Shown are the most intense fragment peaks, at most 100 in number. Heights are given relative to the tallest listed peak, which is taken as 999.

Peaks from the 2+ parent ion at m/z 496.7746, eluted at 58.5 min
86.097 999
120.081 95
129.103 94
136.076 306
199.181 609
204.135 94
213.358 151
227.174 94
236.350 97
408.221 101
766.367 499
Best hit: LLSGDVGFGK
Confidence: fairly confident
Modifications: none; Chemical formula: C45H73N11O14; Monoisotopic mass: 991.5338 Da; Error: +0.8 ppm; Explained intensity: 82%; Order not fixed by the main ion series: S3-V6, G7-F8, G9-K10
Annotation:
| m/z | ion |
|---|---|
| 86.097 | imm(L/I) |
| 120.081 | imm(F) |
| 129.103 | y1-H2O |
| 199.181 | a2 |
| 204.135 | y2 |
| 227.174 | b2 |
| 408.221 | y4 |
| 766.367 | y8 |

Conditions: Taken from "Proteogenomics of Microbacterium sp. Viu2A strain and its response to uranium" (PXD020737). Source organism: Microbacterium sp. Digested with trypsin. The peptides were measured on Q Exactive HF.